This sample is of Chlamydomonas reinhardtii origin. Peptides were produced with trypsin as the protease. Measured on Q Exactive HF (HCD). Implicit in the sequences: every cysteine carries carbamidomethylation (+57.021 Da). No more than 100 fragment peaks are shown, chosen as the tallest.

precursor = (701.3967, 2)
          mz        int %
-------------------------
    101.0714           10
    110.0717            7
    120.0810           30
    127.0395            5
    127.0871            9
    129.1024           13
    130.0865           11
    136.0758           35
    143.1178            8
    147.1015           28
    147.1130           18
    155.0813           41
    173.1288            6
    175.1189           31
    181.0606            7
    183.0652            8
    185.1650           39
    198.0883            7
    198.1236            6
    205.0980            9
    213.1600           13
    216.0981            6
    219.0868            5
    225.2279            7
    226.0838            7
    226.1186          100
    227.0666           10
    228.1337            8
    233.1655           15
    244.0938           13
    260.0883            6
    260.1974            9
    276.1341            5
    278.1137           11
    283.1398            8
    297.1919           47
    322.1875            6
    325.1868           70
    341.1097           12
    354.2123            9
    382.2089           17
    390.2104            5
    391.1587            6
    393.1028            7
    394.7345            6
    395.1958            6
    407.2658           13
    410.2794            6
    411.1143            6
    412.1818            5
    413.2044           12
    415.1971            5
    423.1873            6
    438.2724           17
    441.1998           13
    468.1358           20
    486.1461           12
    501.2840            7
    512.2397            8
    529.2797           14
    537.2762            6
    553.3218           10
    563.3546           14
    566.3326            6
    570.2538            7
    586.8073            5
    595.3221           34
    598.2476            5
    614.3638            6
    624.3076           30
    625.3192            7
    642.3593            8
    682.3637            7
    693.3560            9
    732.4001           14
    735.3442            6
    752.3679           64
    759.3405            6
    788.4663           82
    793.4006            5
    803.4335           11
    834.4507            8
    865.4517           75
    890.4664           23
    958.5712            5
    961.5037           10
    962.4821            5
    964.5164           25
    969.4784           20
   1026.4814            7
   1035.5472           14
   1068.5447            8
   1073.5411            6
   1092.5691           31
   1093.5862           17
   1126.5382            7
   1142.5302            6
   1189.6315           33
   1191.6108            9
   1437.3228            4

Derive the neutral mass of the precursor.
1400.779 Da, found by subtracting 1.00728 from the m/z and multiplying the difference by 2.

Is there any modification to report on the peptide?
Nope.

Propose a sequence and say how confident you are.
- LVPGAVIQSNTFR: almost certain, 99%

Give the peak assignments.
101.0714 -> Q immonium; 120.0810 -> F immonium; 175.1189 -> y1; 185.1650 -> a2; 213.1600 -> b2; 226.1186 -> internal-PGA; 228.1337 -> internal-GAV; 322.1875 -> y2; 325.1868 -> internal-VPGA; 438.2724 -> b5; 537.2762 -> y4; 566.3326 -> internal-PGAVIQ; 586.8073 -> y11-NH3^2+; 595.3221 -> y11^2+; 624.3076 -> y5; 735.3442 -> y6-NH3; 752.3679 -> y6; 865.4517 -> y7; 964.5164 -> y8; 1035.5472 -> y9; 1092.5691 -> y10; 1189.6315 -> y11

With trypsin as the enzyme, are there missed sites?
Missed cleavages: none.

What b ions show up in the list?
b2 and b5.

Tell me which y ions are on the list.
y1, y2, y4, y5, y6, y7, y8, y9, y10 and y11.

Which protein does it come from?
Flagellar associated protein (CHLRE_12g536600v5, A0A2K3D574), residues 2287 to 2299.